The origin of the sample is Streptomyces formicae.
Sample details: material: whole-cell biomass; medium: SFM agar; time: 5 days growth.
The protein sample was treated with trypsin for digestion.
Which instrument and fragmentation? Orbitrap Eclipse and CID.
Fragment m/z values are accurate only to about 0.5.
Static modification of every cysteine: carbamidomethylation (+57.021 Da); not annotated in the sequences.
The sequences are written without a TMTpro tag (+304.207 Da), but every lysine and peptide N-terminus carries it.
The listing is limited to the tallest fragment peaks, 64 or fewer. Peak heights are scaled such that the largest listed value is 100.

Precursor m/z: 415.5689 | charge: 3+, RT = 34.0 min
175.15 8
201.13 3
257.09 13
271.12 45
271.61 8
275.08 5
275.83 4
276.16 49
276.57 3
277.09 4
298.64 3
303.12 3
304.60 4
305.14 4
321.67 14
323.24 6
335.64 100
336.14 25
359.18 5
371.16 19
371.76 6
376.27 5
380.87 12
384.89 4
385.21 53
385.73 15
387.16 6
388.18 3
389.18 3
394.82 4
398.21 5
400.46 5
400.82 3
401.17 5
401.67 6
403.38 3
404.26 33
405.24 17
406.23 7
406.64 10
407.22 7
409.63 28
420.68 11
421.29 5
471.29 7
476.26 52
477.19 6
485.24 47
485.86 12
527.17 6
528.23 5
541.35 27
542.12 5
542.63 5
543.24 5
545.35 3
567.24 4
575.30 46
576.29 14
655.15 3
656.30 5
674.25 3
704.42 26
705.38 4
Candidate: VHEVAETR
Confidence: 99%
Elemental formula: C47[13C]7H90N14[15N]2O17
Precursor error: +0.3 ppm
Neutral mass: 1243.685 Da
Peak assignments:
175.15,y1
276.16,y2
405.24,y3
476.26,y4
575.30,y5
704.42,y6
404.26,b1
541.35,b2
271.12,b2++
335.64,b3++
385.21,b4++
420.68,b5++
485.24,b6++
387.16,y3-H2O
409.63,parent-H2O+++
477.19,y4 iso1
576.29,y5 iso1
705.38,y6 iso1